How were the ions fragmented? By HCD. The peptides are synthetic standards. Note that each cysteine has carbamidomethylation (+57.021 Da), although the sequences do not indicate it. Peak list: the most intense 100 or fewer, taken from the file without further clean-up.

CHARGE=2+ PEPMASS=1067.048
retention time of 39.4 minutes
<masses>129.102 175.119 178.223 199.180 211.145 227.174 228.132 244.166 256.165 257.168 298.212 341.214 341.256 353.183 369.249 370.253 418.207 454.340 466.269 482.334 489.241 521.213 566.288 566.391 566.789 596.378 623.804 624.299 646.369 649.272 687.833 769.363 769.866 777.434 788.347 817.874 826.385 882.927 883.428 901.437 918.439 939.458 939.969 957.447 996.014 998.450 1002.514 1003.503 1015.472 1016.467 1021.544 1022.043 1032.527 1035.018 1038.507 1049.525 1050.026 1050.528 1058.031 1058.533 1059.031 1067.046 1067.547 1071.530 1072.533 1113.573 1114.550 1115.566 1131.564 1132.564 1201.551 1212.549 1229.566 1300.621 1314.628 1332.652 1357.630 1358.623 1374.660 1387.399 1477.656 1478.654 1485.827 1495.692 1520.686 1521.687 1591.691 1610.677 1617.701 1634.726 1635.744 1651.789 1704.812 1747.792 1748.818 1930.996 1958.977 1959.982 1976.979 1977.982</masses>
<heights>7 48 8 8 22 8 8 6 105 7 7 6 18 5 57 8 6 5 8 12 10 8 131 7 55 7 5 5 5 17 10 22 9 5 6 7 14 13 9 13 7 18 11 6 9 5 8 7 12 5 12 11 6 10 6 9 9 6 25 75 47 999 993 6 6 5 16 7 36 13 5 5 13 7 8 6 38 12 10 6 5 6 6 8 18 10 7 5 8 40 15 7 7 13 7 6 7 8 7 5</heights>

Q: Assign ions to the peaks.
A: 175.119 = y1 +R, 418.207 = y3 +NE, 489.241 = y4 +A, 649.272 = y5 +C, 1131.564 = y9, 566.288 = y9 2+, 623.804 = y10 2+ +D, 1374.660 = y12 +GA, 687.833 = y12 2+, 769.363 = y13 2+ +Y, 826.385 = y14 2+ +N, 882.927 = y15 2+ +I, 939.458 = y16 2+ +L, 996.014 = y17 2+ +L, 256.165 = b3 +AAL, 369.249 = b4 +L, 482.334 = b5 +I, 596.378 = b6 +N, 1958.977 = b18, 788.347 = y6-NH3, 901.437 = y7-NH3, 1015.472 = y8-NH3, 1114.550 = y9-NH3, 1229.566 = y10-NH3, 1300.621 = y11-NH3, 1357.630 = y12-NH3, 1520.686 = y13-NH3, 1634.726 = y14-NH3, 817.874 = y14-NH3 2+, 341.256 = a4, 454.340 = a5, 1058.031 = precursor-H2O 2+, 1058.533 = precursor-NH3 2+, 1067.046 = precursor 2+, 199.180 = int LL-CO, 227.174 = int LL, 228.132 = int IN, 298.212 = int ALL, 257.168 = b3 isotope, 370.253 = b4 isotope, 566.789 = y9 2+ isotope, 769.866 = y13 2+ isotope, 883.428 = y15 2+ isotope, 1016.467 = y8-NH3 isotope, 1059.031 = precursor-NH3 2+ isotope, 1067.547 = precursor 2+ isotope, 1132.564 = y9 isotope, 1358.623 = y12-NH3 isotope, 1521.687 = y13-NH3 isotope, 1959.982 = b18 isotope

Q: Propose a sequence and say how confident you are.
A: AALLINYGADVNLRCANER
ID confidence: confident